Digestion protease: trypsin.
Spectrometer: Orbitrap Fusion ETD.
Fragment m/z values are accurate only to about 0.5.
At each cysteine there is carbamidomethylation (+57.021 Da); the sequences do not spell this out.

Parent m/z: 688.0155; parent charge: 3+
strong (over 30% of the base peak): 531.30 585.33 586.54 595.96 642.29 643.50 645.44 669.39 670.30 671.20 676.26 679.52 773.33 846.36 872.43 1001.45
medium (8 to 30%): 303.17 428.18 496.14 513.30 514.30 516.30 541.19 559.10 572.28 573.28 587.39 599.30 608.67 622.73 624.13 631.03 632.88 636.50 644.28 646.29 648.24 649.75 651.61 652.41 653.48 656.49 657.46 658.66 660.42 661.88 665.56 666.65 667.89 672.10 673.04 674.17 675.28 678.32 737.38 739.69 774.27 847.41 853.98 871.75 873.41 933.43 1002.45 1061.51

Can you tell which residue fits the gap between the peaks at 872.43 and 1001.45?
gap=129.02; residue=glutamate (E); residue mass=129.04

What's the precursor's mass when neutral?
2061.025 Da = 3 × (m/z − 1.00728).

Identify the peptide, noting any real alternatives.
1. YRPVSGGESKEVSTPANQR (prob. 0.99)

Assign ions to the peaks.
| m/z | ion |
|---|---|
| 303.17 | y2 |
| 585.33 | y5 |
| 773.33 | y7 |
| 872.43 | y8 |
| 1001.45 | y9 |
| 516.30 | b4 |
| 660.42 | b6 |
| 846.36 | b8 |
| 933.43 | b9 |
| 1061.51 | b10 |
| 531.30 | b10++ |
| 595.96 | b11++ |
| 645.44 | b12++ |
| 642.29 | b6-H2O |
| 774.27 | y7 iso1 |
| 847.41 | b8 iso1 |
| 873.41 | y8 iso1 |
| 1002.45 | y9 iso1 |

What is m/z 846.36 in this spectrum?
m/z 846.36 is identified as b8, representing the first 8 residues (YRPVSGGE), charge 1+.

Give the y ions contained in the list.
y2, y5, y7, y8 and y9.